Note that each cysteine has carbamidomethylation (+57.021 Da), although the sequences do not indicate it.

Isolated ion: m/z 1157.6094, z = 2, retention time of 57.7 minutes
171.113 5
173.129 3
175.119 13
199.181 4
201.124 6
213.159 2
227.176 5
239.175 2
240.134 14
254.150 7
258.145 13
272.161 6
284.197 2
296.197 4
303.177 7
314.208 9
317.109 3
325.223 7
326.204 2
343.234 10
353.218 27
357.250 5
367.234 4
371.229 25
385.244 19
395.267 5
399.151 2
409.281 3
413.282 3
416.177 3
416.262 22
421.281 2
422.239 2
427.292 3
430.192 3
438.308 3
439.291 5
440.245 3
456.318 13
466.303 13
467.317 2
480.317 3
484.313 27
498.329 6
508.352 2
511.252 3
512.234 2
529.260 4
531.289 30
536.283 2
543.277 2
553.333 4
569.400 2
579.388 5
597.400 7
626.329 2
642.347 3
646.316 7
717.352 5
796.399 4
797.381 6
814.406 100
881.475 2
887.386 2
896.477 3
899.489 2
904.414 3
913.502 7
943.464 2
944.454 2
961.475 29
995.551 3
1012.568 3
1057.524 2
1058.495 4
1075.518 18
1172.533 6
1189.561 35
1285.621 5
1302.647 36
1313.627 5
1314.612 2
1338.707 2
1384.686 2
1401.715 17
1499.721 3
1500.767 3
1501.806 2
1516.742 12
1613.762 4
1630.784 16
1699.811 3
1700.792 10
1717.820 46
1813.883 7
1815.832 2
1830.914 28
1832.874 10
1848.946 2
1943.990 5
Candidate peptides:
#1 VASLIISNDVLNNFPADDLQR [0.99]
Modified residues: none | Mass error: +3.4 ppm | Bonds covered: 19 of 20 | Source protein: Tellurium resistance protein (FRAAL4961, Q0RFY7) | Residues: 56-76 | Taxon: Frankia alni | Order taken from the database: V1-A2
Annotated peaks: 171.113 -> b2, 173.129 -> internal SL-28, 175.119 -> y1, 199.181 -> internal LI-28, 201.124 -> internal SL, 213.159 -> internal VL, 227.176 -> internal LI, 240.134 -> b3-18, 254.150 -> internal ASL-18, 258.145 -> b3, 272.161 -> internal ASL, 296.197 -> internal SLI-18, 303.177 -> y2, 314.208 -> internal SLI, 317.109 -> internal SND, 343.234 -> a4, 353.218 -> b4-18, 371.229 -> b4, 385.244 -> internal ASLI, 399.151 -> internal PADD, 416.177 -> internal SNDV, 416.262 -> y3, 427.292 -> internal SLII, 430.192 -> internal ISND, 456.318 -> a5, 466.303 -> b5-18, 484.313 -> b5, 512.234 -> internal PADDL, 531.289 -> y4, 569.400 -> a6, 579.388 -> b6-18, 597.400 -> b6, 646.316 -> y5, 717.352 -> y6, 796.399 -> y7-18, 797.381 -> y7-17, 814.406 -> y7, 896.477 -> b9-17, 913.502 -> b9, 943.464 -> y8-18, 944.454 -> y8-17, 961.475 -> y8, 1012.568 -> b10, 1058.495 -> y9-17, 1075.518 -> y9, 1172.533 -> y10-17, 1189.561 -> y10, 1285.621 -> y11-17, 1302.647 -> y11, 1384.686 -> y12-17, 1401.715 -> y12, 1499.721 -> y13-17, 1516.742 -> y13, 1613.762 -> y14-17, 1630.784 -> y14, 1699.811 -> y15-18, 1700.792 -> y15-17, 1717.820 -> y15, 1813.883 -> y16-17, 1830.914 -> y16, 1943.990 -> y17

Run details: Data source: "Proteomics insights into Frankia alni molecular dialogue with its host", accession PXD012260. The sample analysed here came from Frankia alni ACN14a. Conditions of this sample: strain: ACN14a. Digestion enzyme: trypsin. Data acquired on Q Exactive.